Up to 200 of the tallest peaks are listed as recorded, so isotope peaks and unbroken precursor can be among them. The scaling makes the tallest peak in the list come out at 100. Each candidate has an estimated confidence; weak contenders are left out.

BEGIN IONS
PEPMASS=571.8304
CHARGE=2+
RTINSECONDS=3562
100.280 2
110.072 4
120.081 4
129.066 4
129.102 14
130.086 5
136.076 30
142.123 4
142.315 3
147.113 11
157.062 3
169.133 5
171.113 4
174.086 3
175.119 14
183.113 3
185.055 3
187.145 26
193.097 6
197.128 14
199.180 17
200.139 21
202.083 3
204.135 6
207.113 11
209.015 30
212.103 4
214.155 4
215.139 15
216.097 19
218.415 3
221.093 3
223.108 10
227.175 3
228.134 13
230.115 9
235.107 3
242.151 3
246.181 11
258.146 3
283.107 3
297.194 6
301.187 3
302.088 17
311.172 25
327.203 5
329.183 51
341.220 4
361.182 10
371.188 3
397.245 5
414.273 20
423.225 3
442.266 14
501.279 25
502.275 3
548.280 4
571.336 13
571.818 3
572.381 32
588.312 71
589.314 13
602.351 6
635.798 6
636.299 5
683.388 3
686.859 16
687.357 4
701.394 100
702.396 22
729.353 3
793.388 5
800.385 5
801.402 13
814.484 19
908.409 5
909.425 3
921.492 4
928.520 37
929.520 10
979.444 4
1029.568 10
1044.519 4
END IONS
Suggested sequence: ITNILSPTQR, very strong, 99%
Precursor error: +0.6 ppm; Share of listed intensity explained: 60%; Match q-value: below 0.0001
Annotation: 175.12 is y_1, 187.15 is a_2, 197.13 is b_2-H2O, 199.18 is int IL-CO, 200.14 is int NI-CO, 212.10 is int TQ-H2O, 215.14 is b_2, 216.10 is int TN, 227.18 is int IL, 228.13 is int NI, 230.12 is int TQ, 301.19 is a_3, 311.17 is b_3-H2O, 329.18 is b_3, 341.22 is int NIL, 414.27 is a_4, 442.27 is b_4, 501.28 is y_4, 588.31 is y_5, 589.31 is y_5 M+1, 683.39 is y_6-H2O, 701.39 is y_6, 702.40 is y_6 M+1, 814.48 is y_7, 928.52 is y_8, 929.52 is y_8 M+1, 1029.57 is y_9

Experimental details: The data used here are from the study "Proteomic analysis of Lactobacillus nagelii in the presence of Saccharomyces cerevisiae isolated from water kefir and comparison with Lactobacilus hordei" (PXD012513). Digestion was done with trypsin. Spectra were acquired by HCD fragmentation; the instrument was Q Exactive HF.